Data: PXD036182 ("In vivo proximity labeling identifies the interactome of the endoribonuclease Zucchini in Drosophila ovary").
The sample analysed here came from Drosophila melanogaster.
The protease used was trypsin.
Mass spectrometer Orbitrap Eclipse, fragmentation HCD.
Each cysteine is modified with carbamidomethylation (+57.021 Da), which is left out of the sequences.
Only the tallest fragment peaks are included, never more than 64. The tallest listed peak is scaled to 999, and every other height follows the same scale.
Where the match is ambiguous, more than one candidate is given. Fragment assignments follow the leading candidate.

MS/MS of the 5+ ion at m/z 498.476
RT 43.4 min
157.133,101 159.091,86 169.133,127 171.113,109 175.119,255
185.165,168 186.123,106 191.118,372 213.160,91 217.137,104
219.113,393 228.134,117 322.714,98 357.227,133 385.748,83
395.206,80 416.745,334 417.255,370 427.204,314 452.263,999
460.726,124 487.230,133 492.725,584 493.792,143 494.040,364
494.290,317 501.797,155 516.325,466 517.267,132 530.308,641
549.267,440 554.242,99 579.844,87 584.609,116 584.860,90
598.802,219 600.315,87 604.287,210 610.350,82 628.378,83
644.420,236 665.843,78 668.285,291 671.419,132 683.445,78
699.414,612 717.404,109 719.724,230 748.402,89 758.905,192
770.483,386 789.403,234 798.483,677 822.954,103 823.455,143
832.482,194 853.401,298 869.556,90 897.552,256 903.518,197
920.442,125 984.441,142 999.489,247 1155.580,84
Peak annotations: 175.12 y1 +R | 417.26 y4 +GGK | 516.33 y5 +V | 644.42 y6 +K | 322.71 y6++ | 832.48 y8 +GM | 416.75 y8++ | 903.52 y9 +A | 452.26 y9++ | 501.80 y10++ +V | 530.31 y11++ +G | 579.84 y12++ +V | 758.91 y15++ +GWD | 822.95 y16++ +K | 719.72 y22+++ | 219.11 b2 +FA | 665.84 b13++ | 191.12 a2 | 228.13 LGG internal | 487.23 KGWD internal | 159.09 imm(W) | 823.46 y16++ iso1
Sequence: FALGGGEVIKGWDVGVAGMKVGGKR
Match confidence: 99%
Mods: none; Share of listed intensity explained: 41%; Source protein: 39 kDa FK506-binding nuclear protein (Fkbp39, P54397); Position in protein: 298-322; Species: Drosophila melanogaster
Likely interfering peptide: TSLRGLAVVLMGKNTM(ox)MR [z=4] - 554.24 y4 | 628.38 b6 | 668.29 y5 | 699.41 b7 | 798.48 b8 | 853.40 y7 | 897.55 b9 | 984.44 y8